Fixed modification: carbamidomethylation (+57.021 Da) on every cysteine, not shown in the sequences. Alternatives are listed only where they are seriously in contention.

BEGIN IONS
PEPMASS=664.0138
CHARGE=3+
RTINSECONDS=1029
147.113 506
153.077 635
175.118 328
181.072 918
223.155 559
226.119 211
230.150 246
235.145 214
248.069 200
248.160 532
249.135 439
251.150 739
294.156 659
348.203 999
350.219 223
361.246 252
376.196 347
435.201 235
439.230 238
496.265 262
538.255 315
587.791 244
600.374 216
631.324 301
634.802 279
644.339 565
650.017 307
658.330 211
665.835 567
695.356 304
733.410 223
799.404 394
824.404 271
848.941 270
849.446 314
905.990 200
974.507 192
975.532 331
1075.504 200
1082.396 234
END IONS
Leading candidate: [Carbamyl]-HLVYESDKNKDEKLTK, 0.99
PTMs: carbamylation on the N-terminus; Calculated mass: 1989.0167 Da; Protein match: Reticulocalbin-1 (RCN1, Q15293); Species: Homo sapiens; Observed mass: 1989.020 Da
Fragment matches:
147.113 y1
153.077 a1
181.072 b1
230.150 y2-H2O
248.160 y2
294.156 b2
361.246 y3
600.374 y5-H2O
658.330 parent-NH3^3
733.410 y6
799.404 y13^2
848.941 y14^2
849.446 y14^2 13C

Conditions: Taxonomy: Homo sapiens. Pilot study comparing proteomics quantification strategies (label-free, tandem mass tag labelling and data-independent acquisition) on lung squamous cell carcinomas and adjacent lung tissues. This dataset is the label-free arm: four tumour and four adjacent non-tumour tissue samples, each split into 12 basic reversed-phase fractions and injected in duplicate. Conditions of this sample: material: lung tissue; clinical group: lung squamous cell carcinoma tumor; method: label-free LC-MS/MS, Q Exactive, basic reversed-phase fractionation; fraction: bRPLC fraction 02. The protease here was trypsin. Note that fragmentation was by HCD.